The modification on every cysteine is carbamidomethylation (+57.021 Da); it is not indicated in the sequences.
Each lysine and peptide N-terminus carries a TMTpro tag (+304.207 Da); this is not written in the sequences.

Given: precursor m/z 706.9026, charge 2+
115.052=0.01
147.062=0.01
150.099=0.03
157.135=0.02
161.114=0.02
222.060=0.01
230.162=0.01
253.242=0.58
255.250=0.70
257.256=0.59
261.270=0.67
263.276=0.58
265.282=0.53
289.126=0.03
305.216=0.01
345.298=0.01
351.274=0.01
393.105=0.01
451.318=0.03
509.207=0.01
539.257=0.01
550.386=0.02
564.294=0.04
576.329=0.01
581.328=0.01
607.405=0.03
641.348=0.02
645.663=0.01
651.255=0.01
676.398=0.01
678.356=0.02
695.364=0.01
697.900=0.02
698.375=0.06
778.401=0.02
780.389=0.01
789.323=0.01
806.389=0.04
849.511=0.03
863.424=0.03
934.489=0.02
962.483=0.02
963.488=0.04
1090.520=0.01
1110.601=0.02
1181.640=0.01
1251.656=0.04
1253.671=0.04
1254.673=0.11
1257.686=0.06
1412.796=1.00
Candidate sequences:
1. SGDNQGVK (90%)
Precursor mass error: -0.7 ppm
Bonds covered: 4 of 7
Order taken from the database: S1-D3, N4-Q5
Assignments:
115.052=0.01 [unknown]
147.062=0.01 [unknown]
150.099=0.03 [unknown]
157.135=0.02 [unknown]
161.114=0.02 [unknown]
222.060=0.01 [unknown]
230.162=0.01 [unknown]
253.242=0.58 [unknown]
255.250=0.70 [unknown]
257.256=0.59 [unknown]
261.270=0.67 [unknown]
263.276=0.58 [unknown]
265.282=0.53 [unknown]
289.126=0.03 [unknown]
305.216=0.01 [cleaved tag]
345.298=0.01 [unknown]
351.274=0.01 [unknown]
393.105=0.01 [unknown]
451.318=0.03 [y_1]
509.207=0.01 [unknown]
539.257=0.01 [unknown]
550.386=0.02 [y_2]
564.294=0.04 [b_3]
576.329=0.01 [unknown]
581.328=0.01 [unknown]
607.405=0.03 [y_3]
641.348=0.02 [unknown]
645.663=0.01 [unknown]
651.255=0.01 [unknown]
676.398=0.01 [unknown]
678.356=0.02 [unknown]
695.364=0.01 [unknown]
697.900=0.02 [precursor-18^2]
698.375=0.06 [unknown]
778.401=0.02 [a_5]
780.389=0.01 [unknown]
789.323=0.01 [unknown]
806.389=0.04 [b_5]
849.511=0.03 [y_5]
863.424=0.03 [b_6]
934.489=0.02 [a_7]
962.483=0.02 [b_7]
963.488=0.04 [unknown]
1090.520=0.01 [unknown]
1110.601=0.02 [unknown]
1181.640=0.01 [unknown]
1251.656=0.04 [unknown]
1253.671=0.04 [unknown]
1254.673=0.11 [unknown]
1257.686=0.06 [unknown]
1412.796=1.00 [precursor]

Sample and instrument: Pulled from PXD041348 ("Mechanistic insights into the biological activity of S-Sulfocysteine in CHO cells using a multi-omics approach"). The sample analysed here came from Cricetulus griseus. Sample details: run type: fraction series; strain: CHO-K1 GS; material: cells; extract: tryptic peptides, high pH reversed-phase fraction; fraction: fraction 2. Digest: trypsin. Spectrometer: timsTOF Pro.